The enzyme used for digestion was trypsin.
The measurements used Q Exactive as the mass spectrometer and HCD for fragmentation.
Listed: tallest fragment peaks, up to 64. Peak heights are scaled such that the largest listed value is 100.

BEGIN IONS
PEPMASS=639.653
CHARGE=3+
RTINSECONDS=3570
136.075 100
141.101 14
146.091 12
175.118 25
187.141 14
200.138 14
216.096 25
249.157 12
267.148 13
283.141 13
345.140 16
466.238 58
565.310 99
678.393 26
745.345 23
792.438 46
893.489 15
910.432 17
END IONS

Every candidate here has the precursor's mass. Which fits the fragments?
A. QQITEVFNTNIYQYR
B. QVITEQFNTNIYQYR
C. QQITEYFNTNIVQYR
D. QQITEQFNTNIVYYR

QQITEYFNTNIVQYR, choice C. Matching the b and y ions to the spectrum gives 2 for A, 2 for B, 7 for C and 1 for D.

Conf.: confident
Fragment matches: 136.08 [Imm-Y] | 565.31 [y4] | 466.24 [y3] | 792.44 [y6] | 678.39 [y5] | 175.12 [y1] | 216.10 [internal NT] | 745.35 [b6-H2O] | 910.43 [b7] | 893.49 [y7]